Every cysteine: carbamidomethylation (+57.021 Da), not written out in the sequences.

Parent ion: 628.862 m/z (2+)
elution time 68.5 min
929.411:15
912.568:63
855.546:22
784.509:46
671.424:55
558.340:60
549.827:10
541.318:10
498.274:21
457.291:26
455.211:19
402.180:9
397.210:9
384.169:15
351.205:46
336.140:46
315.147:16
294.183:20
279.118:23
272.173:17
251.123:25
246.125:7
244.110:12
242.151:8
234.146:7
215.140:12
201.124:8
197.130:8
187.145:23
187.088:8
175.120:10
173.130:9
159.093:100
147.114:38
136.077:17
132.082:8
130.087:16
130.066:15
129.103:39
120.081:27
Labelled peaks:
ion	m/z
Imm-W	159.09
y1	175.12
int. IT-CO	187.15
int. IT-H2O	197.13
int. IT	215.14
int. GAL	242.15
int. WG	244.11
y2	272.17
int. WGA	315.15
b4-H2O	384.17
b4	402.18
b5-H2O	455.21
y4	457.29
y5-NH3	541.32
y10²⁺	549.83
y5	558.34
y6	671.42
y7	784.51
y8	855.55
y9	912.57
Assignment: ASWGALITGKPR
Reliability: very high, 99%
Chemical formula: C57H93N17O15; Intensity explained: 57%; Bond coverage: 9 of 11; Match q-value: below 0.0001; Protein: Hexose transporter (HGT6, Q5AD47); Residues: 294-305; Observed mass: 1255.709 Da

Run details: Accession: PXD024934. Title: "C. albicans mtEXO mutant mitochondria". The biological source of the sample is Candida albicans. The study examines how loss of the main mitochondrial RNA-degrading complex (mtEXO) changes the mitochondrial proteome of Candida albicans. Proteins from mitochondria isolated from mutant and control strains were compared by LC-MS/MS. Sample conditions: material: isolated mitochondria; extract: FASP trypsin digest. Protease for the digest: trypsin. Fragmentation was carried out by HCD, with LTQ Orbitrap Elite as the instrument.